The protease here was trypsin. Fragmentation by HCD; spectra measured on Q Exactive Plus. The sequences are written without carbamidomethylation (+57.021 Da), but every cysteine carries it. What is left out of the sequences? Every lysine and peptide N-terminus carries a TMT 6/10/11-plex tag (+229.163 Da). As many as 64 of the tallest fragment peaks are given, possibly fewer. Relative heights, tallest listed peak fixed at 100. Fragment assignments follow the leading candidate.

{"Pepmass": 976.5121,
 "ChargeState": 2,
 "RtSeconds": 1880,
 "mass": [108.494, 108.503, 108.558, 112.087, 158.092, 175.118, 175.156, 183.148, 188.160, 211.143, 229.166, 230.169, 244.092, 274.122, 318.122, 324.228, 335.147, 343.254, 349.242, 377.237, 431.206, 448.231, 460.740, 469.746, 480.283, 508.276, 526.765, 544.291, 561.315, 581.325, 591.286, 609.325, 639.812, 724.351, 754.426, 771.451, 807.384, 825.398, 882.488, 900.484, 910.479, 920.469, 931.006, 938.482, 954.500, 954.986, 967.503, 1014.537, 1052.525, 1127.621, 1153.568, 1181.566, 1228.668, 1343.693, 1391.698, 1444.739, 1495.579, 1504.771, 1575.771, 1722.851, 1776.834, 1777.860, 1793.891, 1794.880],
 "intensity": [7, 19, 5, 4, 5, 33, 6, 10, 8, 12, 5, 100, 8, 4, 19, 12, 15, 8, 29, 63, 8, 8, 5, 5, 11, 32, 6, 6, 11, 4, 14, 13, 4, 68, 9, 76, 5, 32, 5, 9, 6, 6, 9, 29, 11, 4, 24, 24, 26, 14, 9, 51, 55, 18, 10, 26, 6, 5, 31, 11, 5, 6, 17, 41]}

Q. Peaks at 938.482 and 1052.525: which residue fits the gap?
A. The step is 114.043; asparagine (N) has residue mass 114.043 and matches it.

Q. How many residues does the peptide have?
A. 14 residues in total.

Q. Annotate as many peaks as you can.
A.
  175.118 y1 +R
  335.147 y2 +C
  448.231 y3 +L
  561.315 y4 +L
  771.451 y6 +PI
  1014.537 y8 +NE
  1127.621 y9 +I
  1228.668 y10 +T
  1343.693 y11 +D
  1444.739 y12 +T
  1575.771 y13 +M
  377.237 b1 +F
  508.276 b2 +M
  609.325 b3 +T
  724.351 b4 +D
  825.398 b5 +T
  938.482 b6 +I
  1052.525 b7 +N
  1181.566 b8 +E
  1391.698 b10 +PI
  158.092 y1-NH3
  318.122 y2-NH3
  431.206 y3-NH3
  544.291 y4-NH3
  754.426 y6-NH3
  882.488 y7-H2O
  807.384 b5-H2O
  920.469 b6-H2O
  349.242 a1
  480.283 a2
  581.325 a3
  1153.568 a8
  967.503 parent-H2O++
  183.148 internal PI-CO
  211.143 internal PI
  244.092 internal NE
  274.122 internal LC
  324.228 internal PIL
  112.087 Imm-R-NH3
  230.169 intact tag

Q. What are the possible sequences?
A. FMTDTINEPILLCR, 99%

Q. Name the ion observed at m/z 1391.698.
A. That's b10 at m/z 1391.698, in other words the first 10 residues (FMTDTINEPI), charge 1+.

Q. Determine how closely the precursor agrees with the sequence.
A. A theoretical m/z of 976.5128 puts the error at -0.7 ppm.